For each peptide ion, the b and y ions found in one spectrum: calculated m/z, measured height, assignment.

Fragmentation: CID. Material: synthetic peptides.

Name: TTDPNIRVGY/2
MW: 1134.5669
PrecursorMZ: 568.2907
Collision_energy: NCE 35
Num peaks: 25
182.0812 5 y(1)
203.1026 14 b(2)
239.1026 8 y(2)
304.1818 1 y(5)++
318.1296 21 b(3)
338.1711 7 y(3)
361.2032 2 y(6)++
399.7089 1 b(7)++
409.7296 31 y(7)++
415.1823 1 b(4)
449.2431 7 b(8)++
467.2431 60 y(8)++
477.7538 10 b(9)++
494.2722 34 y(4)
517.7669 5 y(9)++
529.2253 2 b(5)
607.3562 6 y(5)
642.3093 19 b(6)
721.3992 5 y(6)
798.4105 12 b(7)
818.4519 100 y(7)
897.4789 12 b(8)
933.4789 68 y(8)
954.5003 5 b(9)
1034.5265 1 y(9)

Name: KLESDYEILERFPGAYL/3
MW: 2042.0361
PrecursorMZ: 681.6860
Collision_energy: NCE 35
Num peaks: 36
242.1863 1 b(2)
287.1476 1 b(5)++
295.1652 8 y(2)
366.2024 1 y(3)
368.6792 1 b(6)++
371.2289 1 b(3)
412.2267 1 y(7)++
423.2238 1 y(4)
458.2609 1 b(4)
476.7480 1 y(8)++
489.7426 1 b(8)++
520.2766 17 y(5)
533.2900 2 y(9)++
546.2846 3 b(9)++
573.2878 1 b(5)
610.8059 1 b(10)++
654.3533 1 y(11)++
667.3450 6 y(6)
688.8564 3 b(11)++
736.3512 1 b(6)
762.3907 52 b(12)++
793.3985 1 y(13)++
810.9171 5 b(13)++
823.4461 2 y(7)
836.9145 1 y(14)++
839.4278 6 b(14)++
865.3938 3 b(7)
874.9464 93 b(15)++
952.4887 3 y(8)
956.4780 100 b(16)++
978.4778 3 b(8)
1065.5728 1 y(9)
1091.5619 1 b(9)
1178.6569 1 y(10)
1220.6045 1 b(10)
1376.7056 1 b(11)

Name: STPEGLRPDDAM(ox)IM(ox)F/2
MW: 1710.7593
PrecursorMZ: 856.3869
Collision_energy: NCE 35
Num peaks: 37
286.1397 1 b(3)
313.1216 6 y(2)
371.1981 1 b(7)++
415.1823 1 b(4)
419.7245 1 b(8)++
426.2057 5 y(3)
472.2038 1 b(5)
477.2380 1 b(9)++
534.7515 1 b(10)++
564.2466 1 y(9)++
570.2700 1 b(11)++
573.2411 2 y(4)
585.2878 1 b(6)
643.7877 1 b(12)++
644.2783 4 y(5)
649.2994 1 y(11)++
700.3297 3 b(13)++
713.8207 1 y(12)++
741.3890 31 b(7)
759.3052 2 y(6)
762.3471 100 y(13)++
773.8474 31 b(14)++
812.8709 1 y(14)++
838.4418 4 b(8)
874.3321 1 y(7)
953.4687 5 b(9)
971.3849 24 y(8)
1068.4956 6 b(10)
1127.4860 8 y(9)
1139.5327 4 b(11)
1240.5701 1 y(10)
1286.5681 10 b(12)
1297.5916 4 y(11)
1399.6522 20 b(13)
1426.6342 1 y(12)
1523.6869 2 y(13)
1546.6876 1 b(14)

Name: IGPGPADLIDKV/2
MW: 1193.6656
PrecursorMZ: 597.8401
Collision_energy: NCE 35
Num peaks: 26
171.1128 1 b(2)
246.1812 3 y(2)
268.1656 1 b(3)
325.1870 2 b(4)
361.2082 4 y(3)
387.2238 1 y(7)++
422.2398 1 b(5)
435.7502 3 y(8)++
464.2609 1 y(9)++
474.2922 2 y(4)
493.2769 1 b(6)
512.7873 100 y(10)++
539.3006 1 b(11)++
541.2980 20 y(11)++
587.3763 4 y(5)
608.3038 1 b(7)
702.4033 2 y(6)
721.3879 2 b(8)
773.4404 1 y(7)
834.4720 5 b(9)
870.4931 10 y(8)
927.5146 4 y(9)
949.4989 5 b(10)
1024.5674 3 y(10)
1077.5939 1 b(11)
1081.5887 2 y(11)

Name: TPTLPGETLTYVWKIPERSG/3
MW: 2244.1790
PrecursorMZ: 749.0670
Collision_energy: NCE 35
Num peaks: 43
273.1375 1 y(5)++
300.1554 1 b(3)
319.1725 1 y(3)
393.7271 1 y(7)++
413.2395 4 b(4)
448.2150 1 y(4)
486.7667 1 y(8)++
510.2922 1 b(5)
536.3009 1 y(9)++
545.2678 7 y(5)
567.3137 1 b(6)
617.8326 1 y(10)++
658.3519 4 y(6)
668.3564 1 y(11)++
696.3563 1 b(7)
724.8984 1 y(12)++
775.4223 2 y(13)++
786.4468 2 y(7)
794.4245 1 b(14)++
797.4039 1 b(8)
839.9436 1 y(14)++
850.9666 2 b(15)++
868.4543 4 y(15)++
899.4929 1 b(16)++
910.4880 1 b(9)
916.9807 100 y(16)++
964.0142 1 b(17)++
972.5261 2 y(8)
973.5227 8 y(17)++
1011.5357 1 b(10)
1024.0466 10 y(18)++
1071.5946 1 y(9)
1072.5730 1 y(19)++
1085.5808 1 b(19)++
1174.5990 1 b(11)
1234.6578 1 y(10)
1273.6675 1 b(12)
1335.7056 1 y(11)
1448.7897 1 y(12)
1459.7467 1 b(13)
1549.8373 1 y(13)
1587.8417 1 b(14)
1700.9258 1 b(15)

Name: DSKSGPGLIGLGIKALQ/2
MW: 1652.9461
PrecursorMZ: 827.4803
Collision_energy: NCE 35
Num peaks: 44
260.1605 2 y(2)
331.1612 3 b(3)
331.1976 3 y(3)
371.6901 1 b(8)++
400.2554 3 y(8)++
418.1932 4 b(4)
428.2322 1 b(9)++
459.2926 12 y(4)
475.2147 3 b(5)
513.2849 1 b(11)++
513.3395 1 y(10)++
541.7957 3 b(12)++
572.2675 4 b(6)
572.3766 4 y(5)
590.3766 2 y(12)++
598.3377 1 b(13)++
618.8873 1 y(13)++
629.2889 20 b(7)
629.3981 20 y(6)
662.3852 5 b(14)++
662.4034 5 y(14)++
697.9037 16 b(15)++
726.4509 8 y(15)++
742.3730 15 b(8)
742.4822 15 y(7)
754.4457 27 b(16)++
769.9669 100 y(16)++
799.5036 35 y(8)
855.4570 17 b(9)
912.4785 25 b(10)
912.5877 25 y(9)
1025.5626 17 b(11)
1025.6718 17 y(10)
1082.5841 6 b(12)
1082.6932 6 y(11)
1179.7460 16 y(12)
1195.6681 15 b(13)
1236.7675 15 y(13)
1323.7631 22 b(14)
1323.7994 22 y(14)
1394.8002 3 b(15)
1451.8944 1 y(15)
1507.8843 3 b(16)
1538.9265 1 y(16)

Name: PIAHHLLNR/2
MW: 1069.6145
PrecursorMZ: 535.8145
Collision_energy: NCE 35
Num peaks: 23
175.1190 12 y(1)
210.1237 1 b(4)++
211.1441 14 b(2)
258.1686 7 y(4)++
278.6532 1 b(5)++
282.1812 9 b(3)
289.1619 7 y(2)
326.6981 10 y(5)++
335.1952 2 b(6)++
395.2275 32 y(6)++
402.2459 22 y(3)
419.2401 23 b(4)
430.7461 100 y(7)++
487.2881 35 y(8)++
515.3300 36 y(4)
556.2991 18 b(5)
652.3889 89 y(5)
669.3831 13 b(6)
782.4672 11 b(7)
789.4478 42 y(6)
860.4849 46 y(7)
896.5101 12 b(8)
973.5690 4 y(8)

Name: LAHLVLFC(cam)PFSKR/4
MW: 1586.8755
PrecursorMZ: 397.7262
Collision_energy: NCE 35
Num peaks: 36
152.1106 1 y(2)++
175.1190 5 y(1)
185.1284 3 b(2)
212.1272 1 y(5)+++
218.1394 1 b(4)++
267.6736 11 b(5)++
269.1608 4 y(4)++
303.2139 2 y(2)
314.4936 13 y(7)+++
317.6872 4 y(5)++
322.1874 8 b(3)
324.2156 8 b(6)++
352.1883 33 y(8)+++
385.2111 4 y(9)+++
390.2459 6 y(3)
397.7025 1 y(6)++
397.7498 1 b(7)++
422.9058 4 y(10)+++
435.2714 7 b(4)
468.5921 7 y(11)+++
471.2367 68 y(7)++
492.2711 100 y(12)+++
526.2915 1 b(9)++
527.7787 88 y(8)++
534.3398 21 b(5)
537.3143 1 y(4)
577.3130 7 y(9)++
633.8550 15 y(10)++
634.3671 15 y(5)
647.4239 5 b(6)
702.3845 1 y(11)++
707.3892 1 b(12)++
794.3978 1 y(6)
794.4923 1 b(7)
941.4662 1 y(7)
954.5229 1 b(8)

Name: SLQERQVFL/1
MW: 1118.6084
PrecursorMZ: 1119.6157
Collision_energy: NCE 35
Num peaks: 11
329.1819 3 b(3)
458.2245 9 b(4)
506.2973 1 y(4)
614.3256 82 b(5)
662.3984 100 y(5)
742.3842 27 b(6)
791.4410 12 y(6)
841.4526 26 b(7)
919.4996 4 y(7)
988.5211 80 b(8)
1032.5836 5 y(8)

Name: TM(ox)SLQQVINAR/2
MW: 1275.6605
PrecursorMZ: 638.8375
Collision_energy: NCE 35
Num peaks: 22
246.1561 13 y(2)
249.0903 26 b(2)
336.1224 12 b(3)
360.1990 71 y(3)
414.7379 2 y(7)++
449.2065 12 b(4)
471.2800 1 y(8)++
473.2831 85 y(4)
514.7960 3 y(9)++
572.3515 43 y(5)
577.2650 17 b(5)
588.3137 8 y(10)++
700.4100 57 y(6)
705.3236 13 b(6)
804.3920 28 b(7)
828.4686 76 y(7)
917.4761 32 b(8)
941.5527 16 y(8)
1028.5847 100 y(9)
1031.5190 9 b(9)
1102.5562 9 b(10)
1175.6201 1 y(10)